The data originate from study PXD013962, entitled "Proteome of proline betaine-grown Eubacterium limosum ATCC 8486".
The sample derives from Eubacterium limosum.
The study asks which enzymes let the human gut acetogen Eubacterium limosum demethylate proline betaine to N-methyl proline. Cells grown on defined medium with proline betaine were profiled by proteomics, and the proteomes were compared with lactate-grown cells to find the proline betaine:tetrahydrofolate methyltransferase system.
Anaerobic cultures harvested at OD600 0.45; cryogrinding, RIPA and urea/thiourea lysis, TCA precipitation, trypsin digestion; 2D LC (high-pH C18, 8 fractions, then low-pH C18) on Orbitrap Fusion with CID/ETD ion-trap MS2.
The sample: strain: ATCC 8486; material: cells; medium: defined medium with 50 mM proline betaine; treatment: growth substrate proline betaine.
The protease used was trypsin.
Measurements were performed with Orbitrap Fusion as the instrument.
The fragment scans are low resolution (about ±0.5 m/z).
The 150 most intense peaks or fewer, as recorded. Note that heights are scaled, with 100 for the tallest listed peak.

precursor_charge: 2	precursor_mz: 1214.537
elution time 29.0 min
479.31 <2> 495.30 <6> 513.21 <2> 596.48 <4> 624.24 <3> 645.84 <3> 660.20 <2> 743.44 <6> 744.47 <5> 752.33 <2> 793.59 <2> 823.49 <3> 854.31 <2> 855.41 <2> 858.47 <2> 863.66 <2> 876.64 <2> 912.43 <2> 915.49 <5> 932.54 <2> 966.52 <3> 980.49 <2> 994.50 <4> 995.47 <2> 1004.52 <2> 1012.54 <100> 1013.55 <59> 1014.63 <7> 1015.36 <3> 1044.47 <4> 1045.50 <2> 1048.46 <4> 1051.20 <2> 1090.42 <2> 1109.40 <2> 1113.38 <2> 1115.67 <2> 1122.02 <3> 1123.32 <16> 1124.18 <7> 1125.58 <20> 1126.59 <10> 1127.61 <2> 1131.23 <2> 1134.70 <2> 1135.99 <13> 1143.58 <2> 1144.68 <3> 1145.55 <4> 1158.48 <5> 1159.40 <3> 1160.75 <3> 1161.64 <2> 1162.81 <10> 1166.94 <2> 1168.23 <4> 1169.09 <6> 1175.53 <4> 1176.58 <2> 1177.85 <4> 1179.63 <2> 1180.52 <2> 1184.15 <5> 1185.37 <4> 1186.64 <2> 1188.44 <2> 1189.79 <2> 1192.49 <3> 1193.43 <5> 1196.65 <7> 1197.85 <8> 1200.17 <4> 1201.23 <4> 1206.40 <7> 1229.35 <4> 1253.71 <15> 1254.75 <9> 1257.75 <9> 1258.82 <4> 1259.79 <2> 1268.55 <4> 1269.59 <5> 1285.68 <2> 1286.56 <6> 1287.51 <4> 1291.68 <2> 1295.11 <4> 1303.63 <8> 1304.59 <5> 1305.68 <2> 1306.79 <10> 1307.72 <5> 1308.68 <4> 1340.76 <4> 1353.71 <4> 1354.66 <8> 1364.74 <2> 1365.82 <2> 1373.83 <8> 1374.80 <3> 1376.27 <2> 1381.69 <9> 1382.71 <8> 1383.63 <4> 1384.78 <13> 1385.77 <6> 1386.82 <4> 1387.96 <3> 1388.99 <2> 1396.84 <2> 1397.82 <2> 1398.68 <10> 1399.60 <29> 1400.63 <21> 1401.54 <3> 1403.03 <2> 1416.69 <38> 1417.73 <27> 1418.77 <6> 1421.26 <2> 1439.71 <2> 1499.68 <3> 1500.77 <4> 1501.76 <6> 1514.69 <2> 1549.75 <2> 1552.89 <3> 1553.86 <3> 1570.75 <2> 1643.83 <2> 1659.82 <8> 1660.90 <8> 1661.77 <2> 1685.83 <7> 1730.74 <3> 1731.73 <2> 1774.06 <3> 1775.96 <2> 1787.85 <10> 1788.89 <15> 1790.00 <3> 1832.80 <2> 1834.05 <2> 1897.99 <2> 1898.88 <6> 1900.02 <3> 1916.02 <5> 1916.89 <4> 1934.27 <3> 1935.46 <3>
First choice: GQNNVQGAC[Carbamidomethyl]DMGALPGDFTGYQK
Match probability: 99%
Alternatives: none
Modified residues: carbamidomethylation on C9
Elemental formula: C101H154N30O36S2
Calculated monoisotopic mass: 2427.0583 Da
Cleavages seen: 13 of 22
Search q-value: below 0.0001
Observed mass: 2427.059 Da
Order not fixed by the main ion series: G1-Q6, T19-K23
Annotated peaks:
- 596.48: y5
- 743.44: y6
- 752.33: b8-NH3
- 858.47: y7
- 912.43: b9-NH3
- 915.49: y8
- 994.50: y9-H2O
- 1012.54: y9
- 1013.55: y9 iso1
- 1044.47: b10
- 1045.50: b10 iso1
- 1125.58: y10
- 1126.59: y10 iso1
- 1158.48: b11-NH3
- 1159.40: b11-NH3 iso1
- 1175.53: b11
- 1176.58: b11 iso1
- 1179.63: y11-NH3
- 1196.65: y11
- 1253.71: y12
- 1254.75: y12 iso1
- 1285.68: b13-H2O
- 1286.56: b13-NH3
- 1287.51: b13-NH3 iso1
- 1303.63: b13
- 1304.59: b13 iso1
- 1384.78: y13
- 1385.77: y13 iso1
- 1398.68: b14-H2O
- 1399.60: b14-NH3
- 1400.63: b14-NH3 iso1
- 1416.69: b14
- 1417.73: b14 iso1
- 1499.68: y14
- 1500.77: y14 iso1
- 1570.75: b16
- 1659.82: y15
- 1660.90: y15 iso1
- 1685.83: b17
- 1730.74: y16
- 1731.73: y16 iso1
- 1787.85: y17
- 1832.80: b18
- 1897.99: y18-H2O
- 1898.88: y18-NH3
- 1900.02: y18-NH3 iso1